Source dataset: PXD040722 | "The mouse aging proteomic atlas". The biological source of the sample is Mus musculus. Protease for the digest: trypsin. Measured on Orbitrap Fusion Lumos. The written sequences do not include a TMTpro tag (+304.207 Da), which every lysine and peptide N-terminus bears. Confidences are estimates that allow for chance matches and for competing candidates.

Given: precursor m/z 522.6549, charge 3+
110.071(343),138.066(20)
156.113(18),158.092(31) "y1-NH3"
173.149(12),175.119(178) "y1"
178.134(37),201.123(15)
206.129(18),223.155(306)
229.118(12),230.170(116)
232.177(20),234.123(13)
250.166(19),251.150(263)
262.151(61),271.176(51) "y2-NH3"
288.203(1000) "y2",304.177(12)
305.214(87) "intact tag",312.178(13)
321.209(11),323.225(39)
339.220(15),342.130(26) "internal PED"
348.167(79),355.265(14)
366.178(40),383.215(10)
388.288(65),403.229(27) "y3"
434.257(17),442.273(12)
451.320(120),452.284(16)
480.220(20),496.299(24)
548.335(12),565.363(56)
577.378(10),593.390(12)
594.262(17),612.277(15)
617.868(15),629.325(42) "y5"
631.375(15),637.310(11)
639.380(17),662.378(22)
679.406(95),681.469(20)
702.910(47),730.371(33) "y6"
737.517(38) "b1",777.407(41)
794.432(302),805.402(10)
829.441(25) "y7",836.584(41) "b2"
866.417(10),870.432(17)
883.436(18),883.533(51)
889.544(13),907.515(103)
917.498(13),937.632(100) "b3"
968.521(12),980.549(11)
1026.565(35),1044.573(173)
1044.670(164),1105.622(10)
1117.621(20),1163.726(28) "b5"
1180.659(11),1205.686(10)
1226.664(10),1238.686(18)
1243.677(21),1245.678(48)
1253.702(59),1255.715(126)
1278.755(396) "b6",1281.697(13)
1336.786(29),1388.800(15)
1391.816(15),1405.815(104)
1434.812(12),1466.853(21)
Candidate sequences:
  KVTPEDLR: secure, 98%
Theoretical neutral mass: 1564.9434 Da | Precursor error: -0.3 ppm | Backbone bonds with an ion: 6 of 7 | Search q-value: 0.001 | Source protein: Interleukin-1 receptor accessory protein (Il1rap, Q61730) | Neutral mass: 1564.943 Da | Stretches of unproven order: P4-E5